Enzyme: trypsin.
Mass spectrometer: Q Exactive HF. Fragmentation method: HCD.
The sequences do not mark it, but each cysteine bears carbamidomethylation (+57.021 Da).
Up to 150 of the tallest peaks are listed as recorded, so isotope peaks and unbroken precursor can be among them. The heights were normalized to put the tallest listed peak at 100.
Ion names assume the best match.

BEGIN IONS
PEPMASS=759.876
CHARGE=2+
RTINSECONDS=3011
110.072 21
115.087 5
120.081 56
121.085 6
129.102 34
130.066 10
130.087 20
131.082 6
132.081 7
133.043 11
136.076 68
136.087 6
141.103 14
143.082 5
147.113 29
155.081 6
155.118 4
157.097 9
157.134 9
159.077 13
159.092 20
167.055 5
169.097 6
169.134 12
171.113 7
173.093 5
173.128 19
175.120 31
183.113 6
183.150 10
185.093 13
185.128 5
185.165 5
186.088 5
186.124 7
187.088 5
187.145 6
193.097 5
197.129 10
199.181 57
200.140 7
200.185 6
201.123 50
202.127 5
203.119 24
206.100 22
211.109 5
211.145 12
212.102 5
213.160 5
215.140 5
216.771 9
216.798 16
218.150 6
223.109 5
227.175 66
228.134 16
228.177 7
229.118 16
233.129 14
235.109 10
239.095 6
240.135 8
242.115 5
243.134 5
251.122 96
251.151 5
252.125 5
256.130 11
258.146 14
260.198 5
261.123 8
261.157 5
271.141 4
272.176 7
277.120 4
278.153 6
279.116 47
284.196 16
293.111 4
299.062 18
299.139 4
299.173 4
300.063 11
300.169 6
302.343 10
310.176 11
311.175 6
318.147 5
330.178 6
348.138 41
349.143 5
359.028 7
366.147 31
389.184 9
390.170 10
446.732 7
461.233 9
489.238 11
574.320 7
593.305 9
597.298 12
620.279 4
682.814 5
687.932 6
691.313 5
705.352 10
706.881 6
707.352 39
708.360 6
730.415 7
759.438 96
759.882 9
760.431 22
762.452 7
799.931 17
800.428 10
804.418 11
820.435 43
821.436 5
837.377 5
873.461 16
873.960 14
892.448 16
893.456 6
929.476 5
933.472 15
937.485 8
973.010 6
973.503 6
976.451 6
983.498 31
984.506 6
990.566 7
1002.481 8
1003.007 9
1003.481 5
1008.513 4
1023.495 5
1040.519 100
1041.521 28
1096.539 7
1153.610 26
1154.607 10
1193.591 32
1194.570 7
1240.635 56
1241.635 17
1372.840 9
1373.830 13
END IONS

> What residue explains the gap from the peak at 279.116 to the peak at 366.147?
The spacing comes out at 87.031. That corresponds to serine (S), residue mass 87.032.

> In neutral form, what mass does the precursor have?
Subtract 1.00728 from the m/z and multiply the result by 2: 1517.737 Da.

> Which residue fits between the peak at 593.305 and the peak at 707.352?
The residue mass of asparagine (N) is 114.043, which matches the gap of 114.047.

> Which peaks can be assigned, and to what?
y1+ +R	175.120
y5+	593.305
y6+ +N	707.352
y7+ +I	820.435
y8+ +Y	983.498
y9+ +G	1040.519
y10+ +L	1153.610
y11+ +S	1240.635
b2+ +MF	279.116
b3+ +S	366.147
y9-NH3+	1023.495
b3-H2O+	348.138
a2+	251.122
internal SLG-H2O	240.135
internal SLG	258.146
imm. F	120.081
imm. Y	136.076
imm. F 13C	121.085
a2+ 13C	252.125
b3-H2O+ 13C	349.143
y6+ 13C	708.360
y7+ 13C	821.436
y8+ 13C	984.506
y9+ 13C	1041.521
y10+ 13C	1154.607
y11+ 13C	1241.635

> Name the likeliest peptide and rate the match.
MFSLGYINSSLMR 99%

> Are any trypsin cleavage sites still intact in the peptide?
It has none.